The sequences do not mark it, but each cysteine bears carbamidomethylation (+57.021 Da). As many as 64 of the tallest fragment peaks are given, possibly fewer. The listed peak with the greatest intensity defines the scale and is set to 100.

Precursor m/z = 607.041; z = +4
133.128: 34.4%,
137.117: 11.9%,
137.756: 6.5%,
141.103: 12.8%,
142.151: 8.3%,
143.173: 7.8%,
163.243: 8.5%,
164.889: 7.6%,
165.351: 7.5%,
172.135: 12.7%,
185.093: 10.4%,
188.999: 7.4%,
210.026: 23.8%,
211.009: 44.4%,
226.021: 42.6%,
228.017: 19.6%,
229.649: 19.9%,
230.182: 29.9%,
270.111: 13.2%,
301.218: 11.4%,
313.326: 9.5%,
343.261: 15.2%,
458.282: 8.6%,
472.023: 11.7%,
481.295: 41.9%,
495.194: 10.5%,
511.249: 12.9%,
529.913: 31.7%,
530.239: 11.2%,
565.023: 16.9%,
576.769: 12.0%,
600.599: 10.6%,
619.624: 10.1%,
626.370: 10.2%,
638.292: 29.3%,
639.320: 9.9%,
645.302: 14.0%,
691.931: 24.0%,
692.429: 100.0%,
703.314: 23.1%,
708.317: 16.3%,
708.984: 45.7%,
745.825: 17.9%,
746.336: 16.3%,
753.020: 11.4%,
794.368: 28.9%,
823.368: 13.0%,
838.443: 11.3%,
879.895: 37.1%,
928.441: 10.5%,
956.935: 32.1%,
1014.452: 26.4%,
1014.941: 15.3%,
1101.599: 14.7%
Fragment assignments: y2 +R[+6.0201]R[+6.0201] (343.26); y2++ (172.14); y3 +D (458.28); y3++ (229.65); y9++ (511.25); y10++ +M (576.77); y11++ +H (645.30); y14++ +GGS (745.83); y15++ +P (794.37); y15+++ (529.91); y18++ +GGG (879.90); y20++ +GP (956.94); y20+++ (638.29); y21++ +D (1014.45); y22+++ +P (708.98); y23+++ +K[+4.0251] (753.02); y23++++ (565.02); b3 +APK[+4.0251] (301.22); b10 (838.44); y13-H2O++ (708.32); a2 (141.10); int. PDG (270.11)
Peptide call: APK[+4.0251]PDGPGGGPGGSHMGGNYGDDR[+6.0201]R[+6.0201]
P(correct): 0.99
Modifications: a SILAC label on K3, a heavy SILAC label on R24 and a heavy SILAC label on R25 | Explained intensity: 42% | Bond coverage: 12 of 24 | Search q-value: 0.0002 | Protein match: RNA-binding protein FUS (FUS, P35637) | Organism: Homo sapiens | Observed mass: 2424.135 Da | Residues the ladder does not order: A1-P2, G6-P7, G12-S14, G17-D22

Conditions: Sample origin: Homo sapiens. The study captures proteins bound to CGG repeat RNA inside cells to find regulators of repeat-associated non-AUG (RAN) translation in FXTAS. HEK293T cells were SILAC-labelled, with light cells expressing a PP7-tagged AUG-nLuc control RNA, medium cells a CGG100 repeat RNA and heavy cells a GGGGCC70 repeat RNA. Tagged RNAs were pulled down via FLAG-tagged PP7 coat protein under basal conditions or after thapsigargin-induced stress, in two independent experiments. Sample details: strain: HEK293T; material: cells; extract: FLAG pull-down of PP7-tagged RNA. The sample was digested using trypsin. Mass spectrometer Orbitrap Fusion, fragmentation HCD.